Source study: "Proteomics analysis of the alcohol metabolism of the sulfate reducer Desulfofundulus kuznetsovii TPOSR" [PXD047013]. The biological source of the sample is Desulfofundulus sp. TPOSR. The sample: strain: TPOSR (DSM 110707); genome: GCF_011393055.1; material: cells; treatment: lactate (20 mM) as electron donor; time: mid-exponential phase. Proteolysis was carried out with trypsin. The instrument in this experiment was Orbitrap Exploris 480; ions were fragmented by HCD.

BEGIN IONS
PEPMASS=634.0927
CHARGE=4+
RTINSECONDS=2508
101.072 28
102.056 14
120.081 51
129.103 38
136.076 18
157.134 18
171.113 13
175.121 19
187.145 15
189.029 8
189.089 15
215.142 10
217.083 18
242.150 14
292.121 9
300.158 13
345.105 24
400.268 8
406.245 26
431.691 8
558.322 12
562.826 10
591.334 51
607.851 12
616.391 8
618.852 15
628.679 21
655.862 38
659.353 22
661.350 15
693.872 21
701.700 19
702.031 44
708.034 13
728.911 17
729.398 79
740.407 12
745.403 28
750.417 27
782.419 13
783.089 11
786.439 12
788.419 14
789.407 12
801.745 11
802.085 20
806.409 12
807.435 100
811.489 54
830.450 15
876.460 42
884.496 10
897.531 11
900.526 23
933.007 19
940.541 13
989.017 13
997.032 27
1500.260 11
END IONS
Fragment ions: 175.12 -> y1 +R, 693.87 -> y12(2+), 750.42 -> y13(2+) +L, 876.46 -> y15(2+) +HD, 933.01 -> y16(2+) +L, 997.03 -> y17(2+) +Q, 745.40 -> y19(3+) +LQ, 788.42 -> y20(3+) +E, 807.44 -> y21(3+) +G, 171.11 -> b2 +IG, 300.16 -> b3 +E, 101.07 -> imm(Q), 102.06 -> imm(E)
Putative IDs:
  IGELQQLHDLGVSIIRAQEEER 0.90
Modified residues: none
Molecular formula: C108H181N33O37
Precursor mass error: +4.8 ppm
Intensity explained: 29%
Protein match: Histidine kinase (SAMN02745219_00126, A0A1M6AFG9)
Residues the ladder does not order: L4-Q5, H8-D9, G11-E21